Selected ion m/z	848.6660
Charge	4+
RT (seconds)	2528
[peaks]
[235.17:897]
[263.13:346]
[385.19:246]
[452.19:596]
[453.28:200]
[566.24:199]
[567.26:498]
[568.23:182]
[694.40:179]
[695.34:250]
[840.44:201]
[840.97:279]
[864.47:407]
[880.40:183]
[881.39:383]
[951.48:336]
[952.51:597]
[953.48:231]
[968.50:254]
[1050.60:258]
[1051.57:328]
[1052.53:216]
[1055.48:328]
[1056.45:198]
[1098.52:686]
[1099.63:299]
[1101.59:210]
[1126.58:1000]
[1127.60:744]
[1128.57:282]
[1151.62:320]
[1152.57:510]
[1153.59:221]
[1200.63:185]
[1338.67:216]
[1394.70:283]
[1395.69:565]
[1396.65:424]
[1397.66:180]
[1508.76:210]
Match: YVLTGRYDSAPATDGSGTALGWTVAWKN[Deamidated]NYR (55%); alternatively YVLTGRYDSAPATDGSGTALGWTVAWKNN[Deamidated]YR (30%)
The doubt is over which residue is modified.
Source protein: Streptavidin (P22629)
Species: Streptomyces avidinii
Observed mass: 3390.635 Da
Fragment matches for the leading candidate: 1126.58 -> b10 | 235.17 -> a2 | 1127.60 -> b10 13C | 1098.52 -> a10 | 952.51 -> y7 | 452.19 -> y3 | 1395.69 -> y11 or b13 | 1152.57 -> y9 | 567.26 -> y4 | 881.39 -> y6 | 263.13 -> b2 | 951.48 -> b8-17 | 1055.48 -> b9 | 1051.57 -> y8 | 840.97 -> y14^2 | 968.50 -> b8 | 695.34 -> y5 | 953.48 -> y7 13C | 1153.59 -> y9 13C | 1338.67 -> y10 | 1052.53 -> y8 13C | 1508.76 -> y12 | 453.28 -> y3 13C | 1056.45 -> b9 13C | 568.23 -> y4 13C

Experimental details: This one is from Homo sapiens. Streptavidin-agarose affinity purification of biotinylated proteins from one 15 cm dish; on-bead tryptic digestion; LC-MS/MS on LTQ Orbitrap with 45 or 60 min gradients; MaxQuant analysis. Sample conditions: strain: HEK293A; material: cells; genotype: co-transfected NTD-RRP1B and CTD-PP1g split TurboID; treatment: biotin labeling; time: 4 h biotin labeling; extract: streptavidin affinity purification, on-bead digestion. The digest was prepared with trypsin. Data were collected with HCD fragmentation on LTQ Orbitrap. Fragment tolerance: 0.5 m/z.